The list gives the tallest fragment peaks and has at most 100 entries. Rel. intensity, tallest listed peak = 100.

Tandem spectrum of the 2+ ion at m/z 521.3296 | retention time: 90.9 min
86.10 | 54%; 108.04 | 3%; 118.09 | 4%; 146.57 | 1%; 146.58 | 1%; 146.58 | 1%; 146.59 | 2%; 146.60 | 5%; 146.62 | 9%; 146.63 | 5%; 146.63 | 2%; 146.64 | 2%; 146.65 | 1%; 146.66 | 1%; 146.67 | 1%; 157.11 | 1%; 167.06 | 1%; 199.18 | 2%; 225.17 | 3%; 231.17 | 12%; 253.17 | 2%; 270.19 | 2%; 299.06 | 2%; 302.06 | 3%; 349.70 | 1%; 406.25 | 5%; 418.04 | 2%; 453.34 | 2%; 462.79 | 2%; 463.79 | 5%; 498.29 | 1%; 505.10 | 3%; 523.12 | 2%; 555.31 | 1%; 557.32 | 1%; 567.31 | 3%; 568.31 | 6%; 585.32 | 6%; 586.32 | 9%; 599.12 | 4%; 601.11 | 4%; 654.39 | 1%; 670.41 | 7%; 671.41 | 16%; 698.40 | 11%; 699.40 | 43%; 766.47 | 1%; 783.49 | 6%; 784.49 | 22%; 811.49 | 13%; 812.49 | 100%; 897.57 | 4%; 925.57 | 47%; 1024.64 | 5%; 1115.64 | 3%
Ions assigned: 86.10 (imm(L/I)) | 118.09 (y1) | 231.17 (y2) | 253.17 (b2-NH3) | 270.19 (b2) | 349.70 (b6²⁺) | 406.25 (b7²⁺) | 462.79 (b8²⁺) | 498.29 (b4) | 557.32 (a5) | 567.31 (b5-H2O) | 585.32 (b5) | 670.41 (a6) | 698.40 (b6) | 783.49 (a7) | 811.49 (b7)
Plausible peptides:
1. RLPMSIIIV: 99%
Chemical formula: C48H88N12O11S | Intensity explained: 28% | Bonds covered: 6 of 8 | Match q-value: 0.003 | Order not fixed by the main ion series: R1-L2, P3-M4

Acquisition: Sample organism: Homo sapiens. Recorded for this sample: run type: fraction series; strain: SK-N-MC expressing HLA-A*02:01; material: cells; health: Ewing sarcoma; treatment: untreated; extract: HLA class I peptides (bb7.2 immunoprecipitation); fraction: 10. No enzymatic digestion preceded the measurement of these peptides. Spectra from Orbitrap Fusion.